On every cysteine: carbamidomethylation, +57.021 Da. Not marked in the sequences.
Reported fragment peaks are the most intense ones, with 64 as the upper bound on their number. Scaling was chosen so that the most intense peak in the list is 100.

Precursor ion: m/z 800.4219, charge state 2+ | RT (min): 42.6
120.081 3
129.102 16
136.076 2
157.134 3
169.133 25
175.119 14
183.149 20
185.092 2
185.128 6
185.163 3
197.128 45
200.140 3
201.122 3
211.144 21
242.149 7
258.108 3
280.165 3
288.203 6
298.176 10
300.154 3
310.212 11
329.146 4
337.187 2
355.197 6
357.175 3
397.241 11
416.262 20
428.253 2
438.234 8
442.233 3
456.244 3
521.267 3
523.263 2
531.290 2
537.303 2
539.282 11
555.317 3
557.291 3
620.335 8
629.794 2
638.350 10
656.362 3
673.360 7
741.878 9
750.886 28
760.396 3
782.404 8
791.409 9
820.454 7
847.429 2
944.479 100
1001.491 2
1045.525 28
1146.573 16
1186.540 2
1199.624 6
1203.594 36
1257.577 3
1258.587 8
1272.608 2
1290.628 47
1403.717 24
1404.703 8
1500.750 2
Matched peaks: y1 175.12 | y2 288.20 | y3 416.26 | y4 531.29 | y6 673.36 | y7 760.40 | y8 847.43 | y9 944.48 | y10 1045.53 | y10²⁺ 523.26 | y11 1146.57 | y12 1203.59 | y13 1290.63 | y14 1403.72 | y15 1500.75 | y15²⁺ 750.89 | b2 197.13 | b3 310.21 | b4 397.24 | b6 555.32 | b7 656.36 | y13-H2O 1272.61 | y15-H2O²⁺ 741.88 | b6-H2O 537.30 | b7-H2O 638.35 | a2 169.13 | prec-H2O²⁺ 791.41 | int PL-CO 183.15 | int PS 185.09 | int LS 201.12 | int PL 211.14 | int QL 242.15 | int AAD 258.11 | int PLS-H2O 280.17 | int PLS 298.18 | int TTP 300.15 | int PLSG 355.20 | int DQL 357.18 | int PLSGT 456.24 | int PLSGTT 557.29
Call: VPLSGTTPSSAADQLR
Confidence: secure
Also possible: none
PTMs: none | Chemical formula: C67H114N20O25 | Precursor mass error: +1.8 ppm | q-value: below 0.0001 | Source protein: Polysaccharide biosynthesis/export protein (MXAN_1915, Q1DB14) | Neutral mass: 1598.829 Da

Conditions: The sample originates from Myxococcus xanthus DK 1622. Experimental condition: strain: DK1622 derivative. Digestion of the proteins employed trypsin. The mass spectrometer used for acquisition was Q Exactive.